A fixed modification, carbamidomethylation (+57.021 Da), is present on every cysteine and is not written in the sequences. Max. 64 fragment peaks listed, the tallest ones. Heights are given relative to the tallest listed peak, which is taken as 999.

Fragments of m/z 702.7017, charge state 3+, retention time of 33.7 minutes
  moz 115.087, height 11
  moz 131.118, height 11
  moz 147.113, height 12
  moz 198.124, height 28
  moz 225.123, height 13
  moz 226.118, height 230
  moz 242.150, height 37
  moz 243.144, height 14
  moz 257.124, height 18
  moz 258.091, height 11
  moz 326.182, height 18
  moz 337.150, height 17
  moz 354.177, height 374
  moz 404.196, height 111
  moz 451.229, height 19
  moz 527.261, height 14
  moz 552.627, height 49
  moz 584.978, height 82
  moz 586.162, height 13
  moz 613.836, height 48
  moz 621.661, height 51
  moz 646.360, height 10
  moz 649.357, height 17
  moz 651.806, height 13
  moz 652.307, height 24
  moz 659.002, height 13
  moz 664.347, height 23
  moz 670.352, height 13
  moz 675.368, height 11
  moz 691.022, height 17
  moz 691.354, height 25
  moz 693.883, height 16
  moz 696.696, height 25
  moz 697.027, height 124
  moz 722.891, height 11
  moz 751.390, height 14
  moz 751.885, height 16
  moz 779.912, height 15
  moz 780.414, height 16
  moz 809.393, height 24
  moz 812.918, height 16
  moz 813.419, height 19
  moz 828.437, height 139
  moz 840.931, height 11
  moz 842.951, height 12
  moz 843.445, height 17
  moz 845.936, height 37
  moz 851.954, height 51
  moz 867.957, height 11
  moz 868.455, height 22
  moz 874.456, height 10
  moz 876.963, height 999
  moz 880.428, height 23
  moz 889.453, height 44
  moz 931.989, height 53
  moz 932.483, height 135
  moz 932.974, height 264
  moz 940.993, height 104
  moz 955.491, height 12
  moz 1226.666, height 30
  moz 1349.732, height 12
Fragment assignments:
ion	m/z
y1+	147.113
a2+	198.124
b2+	226.118
int(QQ)	257.124
int(PC)	258.091
a3+	326.182
b3-NH3+	337.150
b3+	354.177
y3+	404.196
b4+	451.229
int(PPGGFA)	527.261
y17+++	584.978
y11++	613.836
y12++	649.357
y19+++	670.352
p-H2O+++	696.696
p-NH3+++	697.027
y13++	722.891
y15++	779.912
y15++ 13C	780.414
b8+	809.393
y16++	828.437
b17-H2O++	842.951
b17-NH3++	843.445
b17++	851.954
y17-H2O++	867.957
y17-NH3++	868.455
y7+	874.456
y17++	876.963
b9+	880.428
y18-H2O++	931.989
y18-NH3++	932.483
y18++	940.993
y11+	1226.666
First choice: PQQPPGGFAPAAINRSIPCK
Match confidence: 99%
Runners-up: none
Precursor mass error: -0.4 ppm
Bond coverage: 11 of 19
Residues the ladder does not order: P10-I13, N14-I17, P18-C19

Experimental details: Sample conditions: run type: standard. The peptide ions were fragmented by HCD. Material: synthetic peptides.